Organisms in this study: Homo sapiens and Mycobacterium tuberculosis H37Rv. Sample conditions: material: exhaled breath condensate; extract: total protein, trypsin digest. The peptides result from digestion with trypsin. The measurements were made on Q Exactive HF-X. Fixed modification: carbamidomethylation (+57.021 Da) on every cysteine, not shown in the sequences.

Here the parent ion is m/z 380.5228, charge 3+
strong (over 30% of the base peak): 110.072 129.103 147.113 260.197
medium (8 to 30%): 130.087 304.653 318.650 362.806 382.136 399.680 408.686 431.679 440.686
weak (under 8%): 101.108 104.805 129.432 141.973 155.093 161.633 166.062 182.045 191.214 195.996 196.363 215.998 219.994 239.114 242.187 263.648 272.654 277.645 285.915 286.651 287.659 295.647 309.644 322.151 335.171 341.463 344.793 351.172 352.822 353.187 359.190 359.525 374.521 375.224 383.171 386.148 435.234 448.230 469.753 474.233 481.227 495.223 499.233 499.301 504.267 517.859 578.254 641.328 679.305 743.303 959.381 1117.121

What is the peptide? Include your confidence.
- HTM[Oxidation]LHEDLK - 0.99

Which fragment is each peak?
ion	m/z
imm. K	101.108
imm. H	110.072
y1-H2O	129.103
y1-NH3	130.087
y1	147.113
b2	239.114
y2-H2O	242.187
y2	260.197
b5-H2O^2	309.644
b5^2	318.650
b3-CH4SO	322.151
precursor-CH4SO^3	359.190
precursor-H2O^3	374.521
y3	375.224
internal-HED	382.136
b6^2	383.171
b3	386.148
b7-H2O^2	431.679
b4-CH4SO	435.234
b7^2	440.686
b4-H2O	481.227
internal-LHED	495.223
b4	499.233
y4	504.267
y5	641.328

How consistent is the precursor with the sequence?
The deviation from the calculated m/z of 380.5220 is +2.2 ppm.

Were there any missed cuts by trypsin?
Missed cleavages: none.

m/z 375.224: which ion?
m/z 375.224 is labelled y3, which refers to the last 3 residues (DLK), charge 1+.

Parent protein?
Citrate synthase 1 (gltA2, P9WPD5, Mycobacterium tuberculosis), residues 113 to 121.